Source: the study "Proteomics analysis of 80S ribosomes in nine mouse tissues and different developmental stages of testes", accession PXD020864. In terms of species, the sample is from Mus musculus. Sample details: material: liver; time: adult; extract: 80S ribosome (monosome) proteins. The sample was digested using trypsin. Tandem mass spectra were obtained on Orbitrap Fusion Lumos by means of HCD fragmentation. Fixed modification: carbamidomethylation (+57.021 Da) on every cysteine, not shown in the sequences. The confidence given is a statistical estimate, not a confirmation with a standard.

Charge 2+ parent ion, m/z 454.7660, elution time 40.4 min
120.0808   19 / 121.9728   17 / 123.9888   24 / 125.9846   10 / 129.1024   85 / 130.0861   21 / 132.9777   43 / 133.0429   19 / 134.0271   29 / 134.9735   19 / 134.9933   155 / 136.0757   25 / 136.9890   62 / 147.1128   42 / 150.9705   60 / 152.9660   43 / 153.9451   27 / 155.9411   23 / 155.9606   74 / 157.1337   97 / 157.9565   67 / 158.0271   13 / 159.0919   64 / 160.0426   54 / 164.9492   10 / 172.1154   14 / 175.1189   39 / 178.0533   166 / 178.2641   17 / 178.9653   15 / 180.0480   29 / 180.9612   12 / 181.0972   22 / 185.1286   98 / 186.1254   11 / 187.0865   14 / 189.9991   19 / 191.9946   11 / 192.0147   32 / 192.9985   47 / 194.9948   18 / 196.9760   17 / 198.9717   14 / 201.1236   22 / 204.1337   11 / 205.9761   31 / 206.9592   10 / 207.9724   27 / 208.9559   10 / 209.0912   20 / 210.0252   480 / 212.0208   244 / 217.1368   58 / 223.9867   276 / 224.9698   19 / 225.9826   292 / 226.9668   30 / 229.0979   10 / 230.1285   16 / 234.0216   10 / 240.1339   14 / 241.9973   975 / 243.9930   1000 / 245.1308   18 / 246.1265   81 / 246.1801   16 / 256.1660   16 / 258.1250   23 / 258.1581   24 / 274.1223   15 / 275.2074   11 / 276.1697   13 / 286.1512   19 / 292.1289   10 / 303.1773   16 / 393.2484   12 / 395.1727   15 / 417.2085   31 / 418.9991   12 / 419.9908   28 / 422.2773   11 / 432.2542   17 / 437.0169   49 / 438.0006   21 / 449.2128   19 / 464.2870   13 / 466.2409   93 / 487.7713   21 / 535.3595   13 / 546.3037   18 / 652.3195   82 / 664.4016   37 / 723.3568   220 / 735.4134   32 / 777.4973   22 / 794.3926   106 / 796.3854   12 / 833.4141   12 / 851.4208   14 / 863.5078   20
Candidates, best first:
  MLELFKK, 0.90
Calculated monoisotopic mass: 907.5201 Da | Matched intensity: 5% | Bond coverage: 5 of 6 | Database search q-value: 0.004 | Source protein: Small ribosomal subunit protein mS39 (Ptcd3, Q14C51) | Neutral mass: 907.517 Da | Order not shown by the fragments: M1-L2
Identified fragments: 147.1128: y1; 275.2074: y2; 422.2773: y3; 535.3595: y4; 664.4016: y5; 245.1308: b2; 129.1024: y1-H2O; 130.0861: y1-NH3; 217.1368: a2; 120.0808: F immonium
Looks chimeric with: LAAWYQR, 2+, precursor 454.24. Ions: 175.1189: y1; 185.1286: b2; 256.1660: b3; 303.1773: y2; 466.2409: y3; 652.3195: y4; 723.3568: y5; 794.3926: y6